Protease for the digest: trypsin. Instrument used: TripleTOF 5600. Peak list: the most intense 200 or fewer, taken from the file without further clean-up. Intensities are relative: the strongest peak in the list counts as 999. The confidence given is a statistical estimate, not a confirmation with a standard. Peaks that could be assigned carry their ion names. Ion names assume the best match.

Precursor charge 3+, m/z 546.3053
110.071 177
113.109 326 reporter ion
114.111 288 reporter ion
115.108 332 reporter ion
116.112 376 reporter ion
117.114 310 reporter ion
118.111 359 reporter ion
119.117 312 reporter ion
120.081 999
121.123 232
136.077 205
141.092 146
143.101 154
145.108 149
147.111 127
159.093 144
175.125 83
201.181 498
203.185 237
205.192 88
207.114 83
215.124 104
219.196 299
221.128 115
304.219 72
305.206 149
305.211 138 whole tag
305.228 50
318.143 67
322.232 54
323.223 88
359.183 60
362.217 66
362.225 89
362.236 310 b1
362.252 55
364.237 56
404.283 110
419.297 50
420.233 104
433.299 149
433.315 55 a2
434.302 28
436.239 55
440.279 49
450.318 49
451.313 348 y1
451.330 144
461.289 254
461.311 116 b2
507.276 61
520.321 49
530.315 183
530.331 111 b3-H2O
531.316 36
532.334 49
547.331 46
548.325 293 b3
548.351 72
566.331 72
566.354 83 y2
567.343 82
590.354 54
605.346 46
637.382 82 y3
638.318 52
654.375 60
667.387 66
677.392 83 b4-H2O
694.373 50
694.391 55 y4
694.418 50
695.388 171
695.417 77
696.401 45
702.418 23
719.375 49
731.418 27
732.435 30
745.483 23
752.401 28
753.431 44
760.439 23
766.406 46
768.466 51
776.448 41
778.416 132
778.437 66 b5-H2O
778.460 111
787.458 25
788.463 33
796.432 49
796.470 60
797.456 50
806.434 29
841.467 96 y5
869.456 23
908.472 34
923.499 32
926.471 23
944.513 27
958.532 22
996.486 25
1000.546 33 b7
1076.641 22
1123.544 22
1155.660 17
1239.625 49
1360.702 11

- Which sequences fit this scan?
  (+304.21)-GVSFTFGADK(+304.21)
Conf.: 99%